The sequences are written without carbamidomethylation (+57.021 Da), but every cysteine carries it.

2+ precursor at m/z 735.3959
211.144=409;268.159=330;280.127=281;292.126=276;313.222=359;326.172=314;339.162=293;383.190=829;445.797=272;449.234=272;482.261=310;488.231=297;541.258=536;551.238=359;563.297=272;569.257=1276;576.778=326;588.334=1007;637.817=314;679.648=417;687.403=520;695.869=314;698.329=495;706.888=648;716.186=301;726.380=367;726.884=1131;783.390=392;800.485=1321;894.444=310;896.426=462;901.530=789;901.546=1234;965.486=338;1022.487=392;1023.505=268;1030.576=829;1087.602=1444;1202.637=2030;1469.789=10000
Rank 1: GPLDGETLVNDLVK (0.99)
PTMs: none | Formula: C64H108N16O23 | Mass error: -0.1 ppm | Intensity explained: 75% | Protein: Glutamate--tRNA ligase (gltX, Q9A721) | Residues: 147-160 | Taxon: Caulobacter vibrioides | Neutral mass: 1468.777 Da | Order taken from the database: P2-L3, N10-K14
Identified fragments: 211.144 (int(PL)), 326.172 (int(PLD)), 383.190 (b4+), 541.258 (a6+), 551.238 (b6-H2O+), 569.257 (b6+), 588.334 (y5+), 687.403 (y6+), 706.888 (y13++), 726.380 (precursor-H2O++), 726.884 (precursor-NH3++), 783.390 (b8+), 800.485 (y7+), 901.530 (y8+), 1030.576 (y9+), 1087.602 (y10+), 1202.637 (y11+), 1469.789 (precursor+)

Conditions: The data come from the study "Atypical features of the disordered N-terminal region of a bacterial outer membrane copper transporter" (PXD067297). The sample is from Caulobacter vibrioides NA1000. Experimental condition: strain: NA1000; medium: PYE. The peptides come from proteins digested with trypsin. The experiment used timsTOF Pro as its mass spectrometer.